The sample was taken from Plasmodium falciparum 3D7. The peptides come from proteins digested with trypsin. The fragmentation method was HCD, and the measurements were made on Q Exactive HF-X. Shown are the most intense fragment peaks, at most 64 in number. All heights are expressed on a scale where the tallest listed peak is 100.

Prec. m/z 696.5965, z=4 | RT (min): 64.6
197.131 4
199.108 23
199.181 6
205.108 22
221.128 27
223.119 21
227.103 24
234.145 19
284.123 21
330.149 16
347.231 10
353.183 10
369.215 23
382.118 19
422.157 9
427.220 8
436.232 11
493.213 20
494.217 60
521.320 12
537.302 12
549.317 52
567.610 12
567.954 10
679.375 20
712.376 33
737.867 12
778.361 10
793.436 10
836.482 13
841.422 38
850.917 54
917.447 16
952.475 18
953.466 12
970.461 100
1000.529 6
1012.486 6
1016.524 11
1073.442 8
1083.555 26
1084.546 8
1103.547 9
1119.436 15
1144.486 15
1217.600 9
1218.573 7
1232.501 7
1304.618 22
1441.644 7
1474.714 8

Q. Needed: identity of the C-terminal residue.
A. K (lysine).

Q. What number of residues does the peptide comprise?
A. A total of 24 residues.

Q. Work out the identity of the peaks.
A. internal PE-CO 199.108, internal PE 227.103, internal PEG 284.123, internal YEE 422.157, b4+ 436.232, a5+ 521.320, y4+ 537.302, b5+ 549.317, y15+++ 567.610, b6+ 712.376, y13++ 737.867, b7+ 841.422, y15++ 850.917, y7+ 917.447, b8+ 970.461, y8+ 1016.524, b9+ 1083.555, y9+ 1103.547, y10+ 1217.600, y11+ 1304.618, y13+ 1474.714

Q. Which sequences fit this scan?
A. HIQGIYEEIPEGLSNSVENHYLNK
ID confidence: 99%